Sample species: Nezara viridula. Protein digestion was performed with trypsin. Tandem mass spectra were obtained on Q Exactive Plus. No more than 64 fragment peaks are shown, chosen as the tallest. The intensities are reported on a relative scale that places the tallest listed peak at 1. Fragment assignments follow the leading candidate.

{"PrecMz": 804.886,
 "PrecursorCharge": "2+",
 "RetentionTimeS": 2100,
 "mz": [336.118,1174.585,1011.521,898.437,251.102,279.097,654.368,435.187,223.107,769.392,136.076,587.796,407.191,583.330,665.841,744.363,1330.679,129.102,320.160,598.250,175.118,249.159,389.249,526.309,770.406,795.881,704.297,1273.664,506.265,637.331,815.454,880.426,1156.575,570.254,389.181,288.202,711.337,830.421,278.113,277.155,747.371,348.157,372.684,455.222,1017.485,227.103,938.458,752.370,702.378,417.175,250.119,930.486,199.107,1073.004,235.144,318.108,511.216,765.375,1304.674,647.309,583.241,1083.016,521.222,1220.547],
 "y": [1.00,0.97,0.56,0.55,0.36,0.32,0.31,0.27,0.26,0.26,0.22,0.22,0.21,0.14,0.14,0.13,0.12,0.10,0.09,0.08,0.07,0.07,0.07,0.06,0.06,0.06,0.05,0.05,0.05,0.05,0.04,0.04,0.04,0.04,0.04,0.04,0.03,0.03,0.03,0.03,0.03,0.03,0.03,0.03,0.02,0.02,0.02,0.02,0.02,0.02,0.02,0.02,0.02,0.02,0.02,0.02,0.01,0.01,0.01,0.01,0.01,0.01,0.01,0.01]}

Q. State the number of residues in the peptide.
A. Residue count: 14.

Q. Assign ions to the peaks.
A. [(175.118, "y1 +R"), (288.202, "y2 +L"), (389.249, "y3 +T"), (526.309, "y4 +H"), (583.330, "y5 +G"), (654.368, "y6 +A"), (769.392, "y7 +D"), (898.437, "y8 +E"), (1011.521, "y9 +L"), (506.265, "y9++"), (1174.585, "y10 +Y"), (587.796, "y10++"), (637.331, "y11++ +V"), (1330.679, "y12 +G"), (665.841, "y12++"), (747.371, "y13++ +Y"), (279.097, "b2 +DY"), (336.118, "b3 +G"), (435.187, "b4 +V"), (598.250, "b5 +Y"), (711.337, "b6 +L"), (752.370, "y7-NH3"), (880.426, "y8-H2O"), (1156.575, "y10-H2O"), (318.108, "b3-H2O"), (417.175, "b4-H2O"), (251.102, "a2"), (407.191, "a4"), (570.254, "a5"), (795.881, "precursor-H2O++"), (249.159, "int YL-CO"), (277.155, "int YL"), (320.160, "int YGV"), (521.222, "int YLED"), (136.076, "immonium Y")]

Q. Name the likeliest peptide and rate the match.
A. DYGVYLEDAGHTLR 0.99

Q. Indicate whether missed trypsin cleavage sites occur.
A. None.

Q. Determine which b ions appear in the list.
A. b2, b3, b4, b5 and b6.